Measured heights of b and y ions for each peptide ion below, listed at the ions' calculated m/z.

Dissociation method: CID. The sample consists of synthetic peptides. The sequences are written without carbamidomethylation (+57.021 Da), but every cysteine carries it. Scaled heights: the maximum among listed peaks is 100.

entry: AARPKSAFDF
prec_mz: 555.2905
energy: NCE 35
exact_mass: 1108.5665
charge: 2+
mz: [967.500,944.495,829.468,811.398,714.346,682.399,611.362,586.251,524.330,499.219,484.253,472.751,428.182,415.238,406.203,396.235,341.703,306.185,299.183,281.113,166.086]
intensity: [1,5,10,4,1,6,3,1,17,1,2,100,9,13,4,1,2,2,11,8,4]
label: ["y8","b9","b8","y7","y6","b7","b6","y5","b5","y4","y8 2+","b9 2+","y3","b8 2+","y7 2+","b4","b7 2+","b6 2+","b3","y2","y1"]

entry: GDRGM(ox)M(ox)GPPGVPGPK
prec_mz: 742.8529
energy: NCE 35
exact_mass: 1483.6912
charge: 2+
mz: [1338.593,1312.650,1241.540,1184.519,1156.549,1099.527,1087.466,988.398,952.492,931.376,834.323,805.457,748.435,737.271,714.342,680.249,669.800,656.829,651.382,621.274,592.763,554.330,550.267,544.237,533.214,497.308,476.750,466.192,403.232,398.240,386.178,369.139,329.157,326.195,301.187,244.166]
intensity: [48,1,7,2,6,19,100,5,6,41,9,11,7,1,30,26,12,50,17,13,10,18,11,5,13,6,2,3,2,93,6,3,8,1,7,9]
label: ["b14","y13","b13","b12","y12","y11","b11","b10","y10","b9","b8","y9","y8","b7","y14 2+","b6","b14 2+","y13 2+","y7","b13 2+","b12 2+","y6","y11 2+","b11 2+","b5","y5","y10 2+","b9 2+","y9 2+","y4","b4","b7 2+","b3","y7 2+","y3","y2"]

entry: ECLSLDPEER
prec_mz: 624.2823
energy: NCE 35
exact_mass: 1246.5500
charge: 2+
mz: [1118.515,1073.446,958.484,944.403,845.400,815.360,758.368,718.308,645.284,603.281,559.761,530.257,490.197,479.746,433.204,423.204,403.165,323.146,304.162,290.081,175.119]
intensity: [1,4,12,4,55,2,31,15,100,15,8,89,4,6,3,2,7,1,6,6,1]
label: ["y9","b9","y8","b8","y7","b7","y6","b6","y5","b5","y9 2+","y4","b4","y8 2+","y3","y7 2+","b3","y5 2+","y2","b2","y1"]

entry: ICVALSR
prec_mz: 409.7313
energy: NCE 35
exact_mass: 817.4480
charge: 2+
mz: [705.371,644.344,557.312,545.341,446.272,444.228,375.235,373.190,353.189,274.122,262.151,175.119]
intensity: [12,1,2,100,38,4,8,15,13,48,5,1]
label: ["y6","b6","b5","y5","y4","b4","y3","b3","y6 2+","b2","y2","y1"]

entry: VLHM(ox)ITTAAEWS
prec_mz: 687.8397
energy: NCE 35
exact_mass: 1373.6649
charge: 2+
mz: [1275.604,1269.630,1162.520,1083.550,1025.461,954.508,883.471,878.425,812.433,765.341,711.386,664.294,638.306,635.318,610.338,581.763,563.246,542.279,497.254,492.209,477.758,442.239,421.172,356.197,350.219,292.129,213.160]
intensity: [1,1,1,87,3,29,20,1,8,5,10,12,3,100,9,8,7,14,2,6,3,2,5,3,3,20,1]
label: ["y11","b11","y10","b10","y9","b9","b8","y8","b7","y7","b6","y6","y11 2+","b11 2+","b5","y10 2+","y5","b10 2+","b4","y4","b9 2+","b8 2+","y3","b6 2+","b3","y2","b2"]

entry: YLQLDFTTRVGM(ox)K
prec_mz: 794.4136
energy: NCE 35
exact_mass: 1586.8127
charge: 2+
mz: [1441.714,1311.673,1294.679,1237.658,1183.614,1138.589,1070.530,982.488,955.503,881.440,808.435,780.393,721.361,712.882,707.387,656.340,647.843,633.324,619.332,606.339,592.311,535.769,518.297,478.255,450.238,405.213,354.197,351.170,294.148,277.155]
intensity: [12,17,17,33,44,34,60,2,100,4,28,11,9,18,28,31,52,29,1,22,11,3,10,6,17,33,1,13,5,9]
label: ["b12","y11","b11","b10","y10","b9","y9","b8","y8","b7","y7","b6","b12 2+","y12 2+","y6","y11 2+","b11 2+","b5","b10 2+","y5","y10 2+","y9 2+","b4","y8 2+","y4","b3","y6 2+","y3","y2","b2"]

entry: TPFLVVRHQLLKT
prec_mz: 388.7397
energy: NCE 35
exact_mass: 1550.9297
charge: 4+
mz: [950.557,813.498,739.446,677.422,652.896,603.888,602.387,596.353,558.329,547.346,539.811,497.811,484.301,478.298,475.782,474.329,459.260,451.950,448.277,435.599,407.253,402.928,397.905,370.227,365.233,361.245,360.210,346.176,332.210,317.524,301.697,299.187,248.160,247.154,237.668,199.108,181.126,120.066]
intensity: [1,1,1,2,1,8,3,1,1,7,2,5,100,18,5,1,1,40,1,1,1,3,1,1,1,2,3,1,1,1,2,1,1,1,1,3,1,1]
label: ["b8","b7","y6","y11 2+","b11 2+","y10 2+","y5","b10 2+","b5","y9 2+","b9 2+","y8 2+","y12 3+","b12 3+","b8 2+","y4","b4","y11 3+","y7 2+","b11 3+","b7 2+","y10 3+","b10 3+","y6 2+","y9 3+","y3","b9 3+","b3","y8 3+","b8 3+","y5 2+","y7 3+","y2","y6 3+","y4 2+","b2","y3 2+","y1"]

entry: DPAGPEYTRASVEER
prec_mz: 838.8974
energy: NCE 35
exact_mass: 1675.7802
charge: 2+
mz: [1502.676,1464.708,1393.671,1373.633,1336.649,1244.591,1145.522,1110.554,1058.490,987.453,947.490,846.443,781.384,751.842,732.857,730.304,697.339,690.342,687.320,668.828,620.302,619.305,567.241,555.781,532.273,474.249,438.198,433.204,341.146,304.162,284.124]
intensity: [1,1,1,1,1,1,1,1,1,1,1,1,100,1,3,1,1,1,1,1,1,1,1,1,1,1,1,1,1,2,1]
label: ["b14","y13","y12","b13","y11","b12","b11","y9","b10","b9","y8","y7","y14 2+","b14 2+","y13 2+","b7","y12 2+","y6","b13 2+","y11 2+","y10 2+","y5","b6","y9 2+","y4","y8 2+","b5","y3","b4","y2","b3"]